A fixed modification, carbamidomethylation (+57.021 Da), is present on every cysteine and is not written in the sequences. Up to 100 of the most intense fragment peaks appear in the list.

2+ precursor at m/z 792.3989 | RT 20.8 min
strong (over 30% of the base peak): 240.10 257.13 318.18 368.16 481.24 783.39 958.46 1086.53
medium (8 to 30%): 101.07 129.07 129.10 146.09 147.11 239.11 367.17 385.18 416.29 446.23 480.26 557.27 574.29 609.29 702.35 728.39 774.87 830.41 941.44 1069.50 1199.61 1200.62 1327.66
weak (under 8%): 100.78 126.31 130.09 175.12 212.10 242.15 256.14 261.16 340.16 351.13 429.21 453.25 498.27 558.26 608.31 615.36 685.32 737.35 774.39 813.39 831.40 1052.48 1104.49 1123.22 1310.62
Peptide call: QQQLQQQQQQGNK - 0.99
Mods: none; Mass error: +1.3 ppm; Organism: Homo sapiens; Neutral mass: 1582.783 Da; Residues whose order the peaks leave open: none
What each peak is:
- 101.07: a1
- 129.10: y1-H2O
- 130.09: y1-NH3
- 147.11: y1
- 239.11: b2-H2O
- 240.10: b2-NH3
- 242.15: internal QL
- 257.13: b2
- 261.16: y2
- 318.18: y3
- 367.17: b3-H2O
- 368.16: b3-NH3
- 385.18: b3
- 429.21: y4-NH3
- 446.23: y4
- 480.26: b4-H2O
- 481.24: b4-NH3
- 498.27: b4
- 557.27: y5-NH3
- 574.29: y5
- 608.31: b5-H2O
- 609.29: b5-NH3
- 685.32: y6-NH3
- 702.35: y6
- 737.35: b6-NH3
- 783.39: precursor-H2O 2+
- 830.41: y7
- 941.44: y8-NH3
- 958.46: y8
- 1069.50: y9-NH3
- 1086.53: y9
- 1199.61: y10
- 1327.66: y11

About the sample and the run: The origin of the sample is Homo sapiens. Conditions of this sample: material: cell line; strain: TOV112DR. The proteins underwent trypsin digestion. Fragmentation was carried out by HCD.